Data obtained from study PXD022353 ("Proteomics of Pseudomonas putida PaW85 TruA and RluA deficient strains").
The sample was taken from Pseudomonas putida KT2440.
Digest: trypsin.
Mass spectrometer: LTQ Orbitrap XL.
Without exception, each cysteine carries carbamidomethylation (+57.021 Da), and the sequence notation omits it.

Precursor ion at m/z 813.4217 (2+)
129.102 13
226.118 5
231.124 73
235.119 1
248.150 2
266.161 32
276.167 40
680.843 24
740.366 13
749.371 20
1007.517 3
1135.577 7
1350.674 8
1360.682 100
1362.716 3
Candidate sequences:
- KHPQQEFLQVDTR [90%]
Monoisotopic mass: 1624.8322 Da | Precursor error: -2.0 ppm | Intensity explained: 74% | Backbone bonds with an ion: 5 of 12 | Protein: ATP-dependent Clp protease ATP-binding subunit ClpX (clpX, Q88KI9) | Position in protein: 246-258 | Organism: Pseudomonas putida | Order taken from the database: P3-Q4, E6-D11, T12-R13
Identified fragments:
226.12  int. PQ
235.12  int. HP
248.15  b2-H2O
266.16  b2
276.17  y2
680.84  y11 2+
740.37  y12-H2O 2+
749.37  y12 2+
1007.52  y8
1135.58  y9
1350.67  b11
1360.68  y11